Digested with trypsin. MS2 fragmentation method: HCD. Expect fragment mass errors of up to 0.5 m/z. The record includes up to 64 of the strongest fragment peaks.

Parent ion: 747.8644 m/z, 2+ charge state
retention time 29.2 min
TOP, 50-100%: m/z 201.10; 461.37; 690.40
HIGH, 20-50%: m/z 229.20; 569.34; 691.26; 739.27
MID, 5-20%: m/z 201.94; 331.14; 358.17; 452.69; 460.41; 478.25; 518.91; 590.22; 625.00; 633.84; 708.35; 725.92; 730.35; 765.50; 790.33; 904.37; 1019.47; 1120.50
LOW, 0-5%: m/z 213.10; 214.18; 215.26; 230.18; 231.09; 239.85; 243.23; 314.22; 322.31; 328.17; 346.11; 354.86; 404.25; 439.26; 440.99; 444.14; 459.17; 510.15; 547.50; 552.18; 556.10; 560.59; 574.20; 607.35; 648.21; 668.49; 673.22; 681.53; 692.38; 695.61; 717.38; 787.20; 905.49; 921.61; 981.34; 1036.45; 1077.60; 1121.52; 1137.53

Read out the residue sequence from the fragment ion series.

Precursor m/z 747.8644, charge 2+, neutral mass 1493.714 Da.

We read the y series from the C-terminus, starting from water plus a proton (19.018):
y2 331.14: +312.12 = a gap consistent with R + R
y3 478.25: +147.11 = F
y4 607.35: +129.10 = E
y5 708.35: +101.00 = T
y7 921.61: +213.26 = a mass that would fit G + R, or N + V
y8 1036.45: +114.84 = D
y9 1137.53: +101.08 = T
From the last y ion up to MH+: 357.19 = a gap that this step does not resolve

b ladder (N-terminus first), start = proton (1.007):
b2 229.20: +228.19 = a mass that would fit D + L/I, or E + V, or M + P, or N + N
b3 358.17: +128.97 = E
b4 459.17: +101.00 = T
b5 574.20: +115.03 = D

The steps fix [228.19 Da]ETD[213.26 Da]TEF[312.12 Da], where a mass stands for residues that they leave open.

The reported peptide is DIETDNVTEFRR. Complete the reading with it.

DI weighs 228.111, for the gap of 228.19.
NV weighs 213.111, for the gap of 213.26.
RR weighs 312.202, for the gap of 312.12.
Calculated mass 1493.711 Da; observed 1493.714 Da.

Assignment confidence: secure, 99%
Peak labels: 461.37 y7²⁺, 201.10 a2, 690.40 y11²⁺, 569.34 y9²⁺, 229.20 b2, 633.84 y10²⁺, 478.25 y3, 1120.50 y9-NH3, 358.17 b3, 1019.47 y8-NH3, 708.35 y5, 452.69 y7-H2O²⁺ or y7-NH3²⁺, 590.22 y4-NH3, 331.14 y2, 404.25 y6²⁺, 921.61 y7, 1121.52 y9-NH3 M+1, 607.35 y4, 314.22 y2-NH3, 459.17 b4, 1137.53 y9, 574.20 b5, 1036.45 y8